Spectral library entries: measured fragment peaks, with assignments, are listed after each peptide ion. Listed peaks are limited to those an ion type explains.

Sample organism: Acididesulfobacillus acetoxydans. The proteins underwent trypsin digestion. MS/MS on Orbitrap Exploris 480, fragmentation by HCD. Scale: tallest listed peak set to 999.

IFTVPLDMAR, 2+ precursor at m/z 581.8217
[
<104.054, 63> (M immonium)
<120.082, 276> (F immonium)
<173.130, 45> (int. TV-CO)
<175.120, 74> (y1)
<201.125, 42> (int. TV)
<233.167, 274> (a2)
<261.161, 213> (b2)
<344.199, 215> (b3-H2O)
<351.687, 83> (y6++)
<362.211, 127> (b3)
<377.199, 93> (y3)
<443.268, 45> (b4-H2O)
<492.225, 40> (y4)
<685.344, 55> (y6-NH3)
<702.363, 999> (y6)
<801.430, 103> (y7)
<902.481, 502> (y8)
<1049.561, 52> (y9)
]
Confidence: very high, 99%

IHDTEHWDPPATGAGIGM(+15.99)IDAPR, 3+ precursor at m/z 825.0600
[
<110.072, 84> (H immonium)
<251.153, 165> (b2)
<266.152, 74> (int. PPA)
<272.174, 86> (y2)
<343.210, 250> (y3)
<458.236, 145> (y4)
<517.723, 429> (b8++)
<566.250, 373> (b9++)
<571.320, 117> (y5)
<614.778, 88> (b10++)
<650.298, 92> (b11++)
<671.842, 76> (y14++)
<688.372, 278> (y15-CH4SO++)
<700.823, 79> (b12++)
<711.375, 460> (y15-H2O++)
<720.374, 694> (y15++)
<729.325, 116> (b13++)
<733.334, 141> (b6)
<764.848, 101> (b14++)
<775.379, 607> (y7)
<793.369, 249> (b15++)
<881.492, 140> (y9-CH4SO)
<888.474, 85> (y8)
<919.415, 89> (b7)
<945.489, 290> (y9)
<1009.548, 119> (y11-CH4SO)
<1034.436, 999> (b8)
<1073.546, 185> (y11)
<1174.596, 127> (y12)
<1342.689, 87> (y14)
<1439.730, 105> (y15)
]
Confidence: very high, 99%